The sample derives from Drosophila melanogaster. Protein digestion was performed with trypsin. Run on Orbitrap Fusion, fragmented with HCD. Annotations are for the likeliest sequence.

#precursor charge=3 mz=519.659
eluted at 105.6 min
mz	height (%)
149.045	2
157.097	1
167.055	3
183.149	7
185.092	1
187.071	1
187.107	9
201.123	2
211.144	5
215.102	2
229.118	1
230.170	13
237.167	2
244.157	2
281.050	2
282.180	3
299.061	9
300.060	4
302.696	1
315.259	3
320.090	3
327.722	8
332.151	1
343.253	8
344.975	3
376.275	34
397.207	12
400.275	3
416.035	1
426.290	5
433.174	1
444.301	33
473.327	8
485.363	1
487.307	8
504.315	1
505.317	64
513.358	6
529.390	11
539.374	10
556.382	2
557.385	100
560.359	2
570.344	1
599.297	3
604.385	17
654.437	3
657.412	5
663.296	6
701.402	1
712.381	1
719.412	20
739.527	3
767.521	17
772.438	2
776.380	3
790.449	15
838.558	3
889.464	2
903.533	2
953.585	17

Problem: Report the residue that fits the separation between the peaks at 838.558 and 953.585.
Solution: The interval measures 115.027 and matches aspartate (D), residue mass 115.027.

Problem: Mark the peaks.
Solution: 183.149 [int. IP-28]; 187.071 [int. AD]; 187.107 [int. DV-28]; 201.123 [int. VE-28]; 211.144 [int. IP]; 215.102 [int. DV]; 229.118 [int. VE]; 230.170 [tag ion]; 244.157 [y2-18^2+]; 282.180 [int. PLA]; 302.696 [y3^2+]; 315.259 [a1]; 343.253 [b1]; 376.275 [y1]; 397.207 [int. PLAD]; 426.290 [b2-18]; 444.301 [b2]; 487.307 [y2-18]; 505.317 [y2]; 529.390 [a3]; 539.374 [b3-18]; 557.385 [b3]; 604.385 [y3]; 654.437 [b4]; 701.402 [y4-18]; 719.412 [y4]; 739.527 [a5]; 767.521 [b5]; 772.438 [y5-18]; 790.449 [y5]; 838.558 [b6]; 903.533 [y6]; 953.585 [b7]

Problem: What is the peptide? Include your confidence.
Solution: [TMT6plex]-ITIPLADVEK[TMT6plex] - firm, 99%

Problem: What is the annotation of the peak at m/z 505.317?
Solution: The ion at m/z 505.317 is y2, corresponding to the last 2 residues (EK), charge 1+.

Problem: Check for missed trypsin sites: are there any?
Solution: None present.